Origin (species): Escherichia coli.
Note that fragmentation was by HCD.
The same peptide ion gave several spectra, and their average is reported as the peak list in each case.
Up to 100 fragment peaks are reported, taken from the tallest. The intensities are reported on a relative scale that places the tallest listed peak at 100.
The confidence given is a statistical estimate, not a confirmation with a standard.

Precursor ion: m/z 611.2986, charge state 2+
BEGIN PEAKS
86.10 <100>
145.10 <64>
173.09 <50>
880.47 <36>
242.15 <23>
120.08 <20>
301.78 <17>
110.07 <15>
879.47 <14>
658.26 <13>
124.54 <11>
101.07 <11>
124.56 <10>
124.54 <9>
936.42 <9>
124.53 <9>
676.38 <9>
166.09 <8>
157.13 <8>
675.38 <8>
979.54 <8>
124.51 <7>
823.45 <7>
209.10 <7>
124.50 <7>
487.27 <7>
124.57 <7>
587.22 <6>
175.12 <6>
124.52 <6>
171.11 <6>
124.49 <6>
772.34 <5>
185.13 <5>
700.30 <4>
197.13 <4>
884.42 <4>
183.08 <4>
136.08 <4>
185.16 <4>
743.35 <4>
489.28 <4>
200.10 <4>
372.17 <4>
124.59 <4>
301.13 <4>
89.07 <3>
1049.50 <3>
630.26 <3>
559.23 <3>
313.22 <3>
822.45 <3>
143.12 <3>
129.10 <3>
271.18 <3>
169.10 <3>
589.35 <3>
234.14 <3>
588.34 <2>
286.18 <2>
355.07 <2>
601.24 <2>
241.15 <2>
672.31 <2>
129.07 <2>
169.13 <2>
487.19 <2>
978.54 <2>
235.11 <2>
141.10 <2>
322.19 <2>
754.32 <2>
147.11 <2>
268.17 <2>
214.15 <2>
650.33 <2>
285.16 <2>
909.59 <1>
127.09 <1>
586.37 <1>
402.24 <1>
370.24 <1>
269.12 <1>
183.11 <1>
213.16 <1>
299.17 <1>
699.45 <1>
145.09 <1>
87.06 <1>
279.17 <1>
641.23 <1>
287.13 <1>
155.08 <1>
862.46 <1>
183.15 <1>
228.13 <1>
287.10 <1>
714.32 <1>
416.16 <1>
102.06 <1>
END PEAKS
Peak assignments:
| m/z | ion |
|---|---|
| 86.10 | Imm-L/I |
| 87.06 | Imm-N |
| 110.07 | Imm-H |
| 120.08 | Imm-F |
| 136.08 | Imm-Y |
| 143.12 | int(LG-CO) |
| 145.10 | a2 |
| 155.08 | b2-H2O |
| 157.13 | int(AL-CO) |
| 166.09 | y1 |
| 171.11 | int(LG) |
| 173.09 | b2 |
| 185.13 | int(AL) |
| 209.10 | int(HA) |
| 242.15 | int(ALG) |
| 268.17 | b3-H2O |
| 279.17 | y2 |
| 285.16 | int(LGN) |
| 286.18 | b3 |
| 287.10 | int(GND) |
| 301.13 | int(YH) |
| 322.19 | int(HAL) |
| 372.17 | int(YHA) |
| 416.16 | int(DYH) |
| 487.19 | int(DYHA) |
| 487.27 | y4 |
| 650.33 | y5 |
| 936.42 | y8 |
| 1049.50 | y9 |
Rank 1: TALGNDYHALF
Confidence: 99%
Elemental formula: C56H80N14O17 | Calculated monoisotopic mass: 1220.5826 Da | From protein: Peptidase B (pepB, P37095) | Protein positions: 311-321 | Taxon: Escherichia coli